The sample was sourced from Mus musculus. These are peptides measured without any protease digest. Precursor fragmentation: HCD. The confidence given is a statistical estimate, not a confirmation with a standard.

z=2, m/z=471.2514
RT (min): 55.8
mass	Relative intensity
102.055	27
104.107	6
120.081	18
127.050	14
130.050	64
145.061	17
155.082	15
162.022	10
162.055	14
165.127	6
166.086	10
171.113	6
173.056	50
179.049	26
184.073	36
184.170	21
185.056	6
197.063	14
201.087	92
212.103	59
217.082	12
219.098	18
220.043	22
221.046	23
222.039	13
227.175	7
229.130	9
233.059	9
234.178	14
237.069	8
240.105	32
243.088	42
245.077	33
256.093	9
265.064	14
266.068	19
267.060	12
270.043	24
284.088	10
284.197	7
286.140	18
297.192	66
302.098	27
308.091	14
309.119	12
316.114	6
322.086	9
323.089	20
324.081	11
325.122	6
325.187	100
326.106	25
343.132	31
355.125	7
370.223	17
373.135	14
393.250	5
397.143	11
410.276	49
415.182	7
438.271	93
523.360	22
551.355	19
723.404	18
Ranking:
* PGGLLLGDEA, probability 99%
Calculated mass: 940.4866 Da | Backbone bonds with an ion: 6 of 9 | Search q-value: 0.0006 | Protein's organism: Mus musculus
Annotation:
219.098: y2
155.082: b2
212.103: b3
325.187: b4
438.271: b5
551.355: b6
723.404: b8
201.087: y2-H2O
316.114: y3-H2O
373.135: y4-H2O
297.192: a4
410.276: a5
523.360: a6
284.088: internal-GDE-H2O
284.197: internal-GLL
286.140: internal-LGD
302.098: internal-GDE
415.182: internal-LGDE
102.055: imm. E